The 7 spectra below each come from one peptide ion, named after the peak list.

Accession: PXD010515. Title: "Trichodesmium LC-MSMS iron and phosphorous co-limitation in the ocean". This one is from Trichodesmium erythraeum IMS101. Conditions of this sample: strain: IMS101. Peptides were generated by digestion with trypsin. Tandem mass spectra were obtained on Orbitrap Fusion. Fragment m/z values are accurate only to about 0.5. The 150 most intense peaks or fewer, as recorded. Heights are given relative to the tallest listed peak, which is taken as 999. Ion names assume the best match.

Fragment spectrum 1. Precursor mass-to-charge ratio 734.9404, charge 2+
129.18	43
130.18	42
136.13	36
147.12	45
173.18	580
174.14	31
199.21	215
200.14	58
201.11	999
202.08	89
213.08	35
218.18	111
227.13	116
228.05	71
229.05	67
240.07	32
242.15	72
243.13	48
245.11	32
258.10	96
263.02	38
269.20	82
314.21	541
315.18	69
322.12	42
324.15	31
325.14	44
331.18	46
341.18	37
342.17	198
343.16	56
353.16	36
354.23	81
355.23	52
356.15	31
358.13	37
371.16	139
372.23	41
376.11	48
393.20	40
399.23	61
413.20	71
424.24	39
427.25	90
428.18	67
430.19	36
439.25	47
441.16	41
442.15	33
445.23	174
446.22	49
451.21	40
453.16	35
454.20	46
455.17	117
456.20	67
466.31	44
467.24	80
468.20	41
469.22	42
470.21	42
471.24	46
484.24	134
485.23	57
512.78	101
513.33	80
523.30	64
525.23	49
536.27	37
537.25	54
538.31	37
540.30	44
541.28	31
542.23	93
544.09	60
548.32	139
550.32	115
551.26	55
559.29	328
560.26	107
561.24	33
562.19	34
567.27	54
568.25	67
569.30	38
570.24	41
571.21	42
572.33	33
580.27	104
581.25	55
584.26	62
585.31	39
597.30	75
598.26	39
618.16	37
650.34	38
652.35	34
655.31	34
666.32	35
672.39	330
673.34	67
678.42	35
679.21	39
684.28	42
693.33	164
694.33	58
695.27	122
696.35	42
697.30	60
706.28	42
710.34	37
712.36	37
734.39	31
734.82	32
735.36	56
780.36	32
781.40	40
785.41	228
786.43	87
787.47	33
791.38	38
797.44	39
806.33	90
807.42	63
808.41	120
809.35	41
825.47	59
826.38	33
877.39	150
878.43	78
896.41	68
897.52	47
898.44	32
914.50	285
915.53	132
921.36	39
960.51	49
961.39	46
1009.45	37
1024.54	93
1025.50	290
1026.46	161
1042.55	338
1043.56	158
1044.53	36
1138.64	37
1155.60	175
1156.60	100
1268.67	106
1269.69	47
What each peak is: y1 (147.12), a2 (173.18), b2 (201.11), y2 (218.18), b3 (314.21), y3 (331.18), y4-NH3 (427.25), y5-H2O (540.30), b7-H2O (666.32), y7 (785.41), y7 13C (786.43), y8-NH3 (825.47), y8-NH3 13C (826.38), b10 (1025.50), b10 13C (1026.46), y11 (1155.60), y11 13C (1156.60), y12 (1268.67), y12 13C (1269.69)
Call: TVLELAGVQNILAK - probable, 95%; or TVLLEAGVQNILAK - unlikely, 5%
Precursor error: +0.1 ppm
Observed mass: 1467.866 Da

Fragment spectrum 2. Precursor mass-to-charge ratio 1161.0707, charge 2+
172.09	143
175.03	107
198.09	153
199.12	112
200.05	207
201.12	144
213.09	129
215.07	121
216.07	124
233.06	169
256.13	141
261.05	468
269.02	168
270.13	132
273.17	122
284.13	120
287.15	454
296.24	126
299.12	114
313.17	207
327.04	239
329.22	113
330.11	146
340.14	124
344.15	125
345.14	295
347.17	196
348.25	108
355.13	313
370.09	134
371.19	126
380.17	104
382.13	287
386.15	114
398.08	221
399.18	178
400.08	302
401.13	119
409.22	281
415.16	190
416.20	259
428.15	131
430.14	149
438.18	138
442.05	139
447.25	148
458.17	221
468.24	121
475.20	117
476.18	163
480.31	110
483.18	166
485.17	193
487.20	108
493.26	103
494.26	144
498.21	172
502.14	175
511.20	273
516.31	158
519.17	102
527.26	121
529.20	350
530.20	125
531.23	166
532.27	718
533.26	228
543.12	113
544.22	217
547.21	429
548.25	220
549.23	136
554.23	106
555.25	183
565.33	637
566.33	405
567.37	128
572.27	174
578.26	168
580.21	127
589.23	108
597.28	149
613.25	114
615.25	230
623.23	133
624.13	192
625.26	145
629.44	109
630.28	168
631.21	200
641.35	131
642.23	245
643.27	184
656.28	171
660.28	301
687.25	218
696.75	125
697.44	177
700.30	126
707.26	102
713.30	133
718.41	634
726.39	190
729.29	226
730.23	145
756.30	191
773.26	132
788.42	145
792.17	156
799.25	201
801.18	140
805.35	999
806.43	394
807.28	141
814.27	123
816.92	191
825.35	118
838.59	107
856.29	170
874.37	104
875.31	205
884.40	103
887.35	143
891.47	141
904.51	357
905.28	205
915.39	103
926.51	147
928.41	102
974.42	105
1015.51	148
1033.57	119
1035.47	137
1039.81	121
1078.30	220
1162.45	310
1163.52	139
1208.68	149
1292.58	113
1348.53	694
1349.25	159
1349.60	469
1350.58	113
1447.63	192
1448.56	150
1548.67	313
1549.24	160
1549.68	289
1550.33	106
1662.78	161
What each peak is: a2 (233.06), b2 (261.05), y3-H2O (329.22), b3-H2O (330.11), y3 (347.17), b4-H2O (458.17), y4 (475.20), b4 (476.18), a5 (519.17), b5-H2O (529.20), y5 (532.27), y5 13C (533.26), b5 (547.21), b6-H2O (642.23), b6 (660.28), y6-H2O (700.30), y6 (718.41), b7-NH3 (756.30), b7 (773.26), y7 (805.35), y7 13C (806.43), b8-H2O (856.29), b8 (874.37), y8 (904.51), y9-H2O (1015.51), y9 (1033.57), y12 (1348.53), y13 (1447.63), y13 13C (1448.56), y14 (1548.67)
Call: MESQALLTVGEEEVSWGQSLK - confident, 99%
Precursor error: +0.5 ppm
Observed mass: 2320.127 Da

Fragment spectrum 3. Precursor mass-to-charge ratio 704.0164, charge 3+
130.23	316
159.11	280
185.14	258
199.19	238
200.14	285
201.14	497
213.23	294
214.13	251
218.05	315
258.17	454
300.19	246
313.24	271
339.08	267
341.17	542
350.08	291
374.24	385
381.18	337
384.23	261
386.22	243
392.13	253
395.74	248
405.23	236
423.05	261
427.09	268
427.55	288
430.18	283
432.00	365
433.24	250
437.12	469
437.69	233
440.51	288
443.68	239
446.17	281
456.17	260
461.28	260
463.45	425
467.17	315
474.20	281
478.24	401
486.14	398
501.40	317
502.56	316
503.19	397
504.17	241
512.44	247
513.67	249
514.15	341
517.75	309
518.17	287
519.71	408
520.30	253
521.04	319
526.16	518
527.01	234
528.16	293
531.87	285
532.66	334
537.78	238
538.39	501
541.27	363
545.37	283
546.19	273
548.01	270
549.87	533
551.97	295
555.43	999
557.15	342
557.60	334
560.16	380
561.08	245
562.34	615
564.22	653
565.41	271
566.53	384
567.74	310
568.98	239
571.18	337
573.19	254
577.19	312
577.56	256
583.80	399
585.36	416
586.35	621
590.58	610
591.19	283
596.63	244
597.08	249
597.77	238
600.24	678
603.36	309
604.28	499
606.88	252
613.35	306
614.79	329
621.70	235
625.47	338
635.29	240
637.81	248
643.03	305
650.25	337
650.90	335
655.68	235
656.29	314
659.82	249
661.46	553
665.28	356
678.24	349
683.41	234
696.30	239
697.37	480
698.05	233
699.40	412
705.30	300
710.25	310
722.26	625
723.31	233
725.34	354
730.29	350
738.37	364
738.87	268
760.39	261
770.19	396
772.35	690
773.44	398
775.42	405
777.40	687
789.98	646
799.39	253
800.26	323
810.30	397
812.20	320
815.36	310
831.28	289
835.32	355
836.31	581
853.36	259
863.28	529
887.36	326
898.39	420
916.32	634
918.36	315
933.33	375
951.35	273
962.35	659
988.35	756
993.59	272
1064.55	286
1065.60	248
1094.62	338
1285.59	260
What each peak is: y2-H2O (200.14), y2 (218.05), b4 (430.18), y11^2 (532.66), y6 (564.22), y6 13C (565.41), b6 (600.24), y7 (635.29), b7 (699.40), y8 (722.26), y8 13C (723.31), b14^2 (738.37), y9 (835.32), b9 (933.33), y11 (1064.55)
Call: DGKEVAVM[+15.9949]SINDISASSTAAK - confident, 99%
Precursor error: +0.7 ppm
Observed mass: 2109.027 Da

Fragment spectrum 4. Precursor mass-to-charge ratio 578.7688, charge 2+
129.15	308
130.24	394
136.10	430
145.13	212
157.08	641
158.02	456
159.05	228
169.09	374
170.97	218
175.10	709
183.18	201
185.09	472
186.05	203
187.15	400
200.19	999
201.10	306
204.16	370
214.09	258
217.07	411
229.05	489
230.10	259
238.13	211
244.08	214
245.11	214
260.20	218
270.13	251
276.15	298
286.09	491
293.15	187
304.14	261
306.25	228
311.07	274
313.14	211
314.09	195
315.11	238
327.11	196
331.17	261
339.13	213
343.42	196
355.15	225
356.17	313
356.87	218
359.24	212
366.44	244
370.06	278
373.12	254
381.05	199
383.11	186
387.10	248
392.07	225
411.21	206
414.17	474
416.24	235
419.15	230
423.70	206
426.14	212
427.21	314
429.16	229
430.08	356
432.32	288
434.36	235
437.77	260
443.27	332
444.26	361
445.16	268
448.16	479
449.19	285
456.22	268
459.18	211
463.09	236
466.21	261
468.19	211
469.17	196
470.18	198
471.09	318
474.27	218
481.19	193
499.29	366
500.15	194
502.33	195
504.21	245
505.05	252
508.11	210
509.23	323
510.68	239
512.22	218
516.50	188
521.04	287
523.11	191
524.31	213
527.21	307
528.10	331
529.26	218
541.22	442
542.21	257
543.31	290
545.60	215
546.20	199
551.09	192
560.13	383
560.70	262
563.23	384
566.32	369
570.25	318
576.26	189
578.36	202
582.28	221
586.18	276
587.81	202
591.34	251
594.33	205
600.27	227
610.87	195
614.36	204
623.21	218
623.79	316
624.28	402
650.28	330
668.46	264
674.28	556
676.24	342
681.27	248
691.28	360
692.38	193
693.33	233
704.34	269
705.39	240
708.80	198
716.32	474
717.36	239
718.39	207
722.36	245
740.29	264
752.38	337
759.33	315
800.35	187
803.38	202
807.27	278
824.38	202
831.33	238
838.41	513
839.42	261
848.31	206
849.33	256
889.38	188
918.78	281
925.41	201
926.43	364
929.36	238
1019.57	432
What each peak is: y1-H2O (129.15), b2 (145.13), a3 (204.16), b3-H2O (214.09), y2 (260.20), y4 (448.16), b5 (466.21), y5 (563.23), b6 (594.33), y6 (691.28), y6 13C (692.38), y7 (838.41), y7 13C (839.42), y8 (925.41)
Call: SGSSFQDGMLK - probable, 90%
Precursor error: +0.0 ppm
Observed mass: 1155.523 Da

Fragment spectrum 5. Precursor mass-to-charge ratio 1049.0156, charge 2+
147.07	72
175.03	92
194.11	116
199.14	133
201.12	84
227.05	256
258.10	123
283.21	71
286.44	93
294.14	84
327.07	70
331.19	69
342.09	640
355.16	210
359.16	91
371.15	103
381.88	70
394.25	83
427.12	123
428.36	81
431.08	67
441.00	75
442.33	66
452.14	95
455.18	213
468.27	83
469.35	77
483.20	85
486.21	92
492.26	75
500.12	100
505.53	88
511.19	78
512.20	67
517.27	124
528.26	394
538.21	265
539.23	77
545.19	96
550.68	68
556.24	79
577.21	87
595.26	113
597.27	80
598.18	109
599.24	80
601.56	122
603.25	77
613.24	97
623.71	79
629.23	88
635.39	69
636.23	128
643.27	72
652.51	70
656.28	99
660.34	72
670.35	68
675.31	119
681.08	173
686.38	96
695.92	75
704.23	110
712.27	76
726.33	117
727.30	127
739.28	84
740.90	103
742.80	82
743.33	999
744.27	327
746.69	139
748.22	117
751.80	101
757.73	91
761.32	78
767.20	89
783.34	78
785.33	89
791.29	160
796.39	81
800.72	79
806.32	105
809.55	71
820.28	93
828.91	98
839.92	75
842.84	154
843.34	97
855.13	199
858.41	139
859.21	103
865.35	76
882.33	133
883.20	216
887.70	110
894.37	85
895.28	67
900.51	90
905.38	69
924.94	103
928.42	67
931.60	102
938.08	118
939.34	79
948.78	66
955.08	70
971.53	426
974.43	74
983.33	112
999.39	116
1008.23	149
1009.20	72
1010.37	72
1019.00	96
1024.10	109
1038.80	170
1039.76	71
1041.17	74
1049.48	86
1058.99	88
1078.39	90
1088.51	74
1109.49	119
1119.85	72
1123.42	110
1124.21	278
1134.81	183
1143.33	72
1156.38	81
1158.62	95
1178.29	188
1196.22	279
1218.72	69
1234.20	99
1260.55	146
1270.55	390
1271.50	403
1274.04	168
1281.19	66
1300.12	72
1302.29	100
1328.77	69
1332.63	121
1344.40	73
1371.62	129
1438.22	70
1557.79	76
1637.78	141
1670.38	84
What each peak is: y1 (147.07), y2-H2O (258.10), y3-H2O (371.15), y4 (517.27), b6-H2O (595.26), b6 (613.24), y5-NH3 (629.23), y12^2 (686.38), b7 (726.33), y13^2 (742.80), y6 (743.33), y6 13C (744.27), b8-H2O (809.55), y7 (858.41), y8 (971.53), y11 (1270.55), y12 (1371.62)
Call: ASIPEDLTPSDLDPEQIEK - confident, 99%
Precursor error: +0.3 ppm
Observed mass: 2096.017 Da

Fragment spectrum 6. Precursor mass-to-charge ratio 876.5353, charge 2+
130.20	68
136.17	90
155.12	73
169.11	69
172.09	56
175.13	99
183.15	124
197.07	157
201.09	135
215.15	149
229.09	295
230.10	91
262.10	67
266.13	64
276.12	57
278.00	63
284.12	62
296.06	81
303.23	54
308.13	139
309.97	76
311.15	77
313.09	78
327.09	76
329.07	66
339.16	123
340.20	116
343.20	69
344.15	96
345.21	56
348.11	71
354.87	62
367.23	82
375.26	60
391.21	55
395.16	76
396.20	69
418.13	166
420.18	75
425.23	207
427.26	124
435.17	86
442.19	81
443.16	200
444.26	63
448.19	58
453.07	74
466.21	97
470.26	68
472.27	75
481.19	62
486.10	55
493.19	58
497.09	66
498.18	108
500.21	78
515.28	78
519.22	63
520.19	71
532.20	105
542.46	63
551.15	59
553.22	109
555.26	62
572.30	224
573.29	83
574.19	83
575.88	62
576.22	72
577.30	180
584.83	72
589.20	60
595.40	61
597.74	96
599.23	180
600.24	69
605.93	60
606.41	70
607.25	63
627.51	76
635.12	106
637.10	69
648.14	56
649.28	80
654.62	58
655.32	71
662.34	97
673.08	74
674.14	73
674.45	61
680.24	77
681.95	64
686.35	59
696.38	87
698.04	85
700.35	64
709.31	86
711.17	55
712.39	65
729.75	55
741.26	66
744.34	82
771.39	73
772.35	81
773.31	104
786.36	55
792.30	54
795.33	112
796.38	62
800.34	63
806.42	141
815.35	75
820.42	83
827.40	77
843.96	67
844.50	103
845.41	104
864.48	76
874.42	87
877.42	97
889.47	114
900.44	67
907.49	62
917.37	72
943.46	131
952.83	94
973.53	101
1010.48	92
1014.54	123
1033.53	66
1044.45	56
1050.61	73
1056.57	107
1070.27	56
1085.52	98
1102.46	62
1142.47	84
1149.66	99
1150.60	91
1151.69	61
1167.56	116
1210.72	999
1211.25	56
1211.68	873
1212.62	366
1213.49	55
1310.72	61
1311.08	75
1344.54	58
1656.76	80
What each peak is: y1 (175.13), a2 (201.09), b2 (229.09), y2 (276.12), b4-H2O (425.23), b4 (443.16), b4 13C (444.26), b5 (542.46), b7 (696.38), y7 (844.50), y8 (943.46), y9 (1056.57), y11 (1210.72)
Call: VELTVPGLVQTIILTR - confident, 99%
Precursor error: +0.2 ppm
Observed mass: 1751.056 Da

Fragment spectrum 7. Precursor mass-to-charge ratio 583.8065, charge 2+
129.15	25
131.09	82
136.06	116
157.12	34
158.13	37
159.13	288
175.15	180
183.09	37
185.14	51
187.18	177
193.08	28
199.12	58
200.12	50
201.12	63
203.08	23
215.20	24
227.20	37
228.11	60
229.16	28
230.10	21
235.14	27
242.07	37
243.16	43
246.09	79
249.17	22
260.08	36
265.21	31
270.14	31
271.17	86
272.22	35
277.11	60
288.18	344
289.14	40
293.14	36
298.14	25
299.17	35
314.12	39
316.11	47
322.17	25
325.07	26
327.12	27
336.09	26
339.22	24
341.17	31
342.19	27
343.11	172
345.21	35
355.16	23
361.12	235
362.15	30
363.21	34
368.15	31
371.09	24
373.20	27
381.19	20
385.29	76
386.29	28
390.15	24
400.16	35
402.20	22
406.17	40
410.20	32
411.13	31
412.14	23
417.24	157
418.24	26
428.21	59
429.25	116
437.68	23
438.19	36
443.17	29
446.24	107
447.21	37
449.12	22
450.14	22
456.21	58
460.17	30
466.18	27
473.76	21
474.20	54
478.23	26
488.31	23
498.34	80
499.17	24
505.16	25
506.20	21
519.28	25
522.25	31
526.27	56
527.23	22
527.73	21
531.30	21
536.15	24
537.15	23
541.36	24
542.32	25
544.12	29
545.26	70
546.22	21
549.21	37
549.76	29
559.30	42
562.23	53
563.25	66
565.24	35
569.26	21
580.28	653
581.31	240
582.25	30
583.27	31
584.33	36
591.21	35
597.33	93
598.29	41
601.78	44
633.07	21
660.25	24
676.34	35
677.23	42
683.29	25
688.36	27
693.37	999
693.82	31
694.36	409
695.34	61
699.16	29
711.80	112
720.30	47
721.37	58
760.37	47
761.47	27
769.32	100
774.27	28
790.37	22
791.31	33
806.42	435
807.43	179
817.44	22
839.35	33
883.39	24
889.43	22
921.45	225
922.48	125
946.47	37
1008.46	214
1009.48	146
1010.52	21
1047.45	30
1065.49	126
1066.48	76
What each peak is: a2 (131.09), immonium Y (136.06), y1-H2O (157.12), b2 (159.13), y1 (175.15), b3-H2O (228.11), b3 (246.09), y2-NH3 (271.17), y2 (288.18), b4-H2O (343.11), b4 (361.12), b4 13C (362.15), y3 (417.24), y3 13C (418.24), a5 (446.24), b5-H2O (456.21), b5 (474.20), y4-H2O (562.23), b6-H2O (569.26), y4 (580.28), y4 13C (581.31), y5 (693.37), y6 (806.42), y6 13C (807.43), y7 (921.45), y7 13C (922.48), y8 (1008.46), y8 13C (1009.48), y9 (1065.49), y9 13C (1066.48)
Call: TGSDILYELR - confident, 99%
Precursor error: +0.5 ppm
Observed mass: 1165.598 Da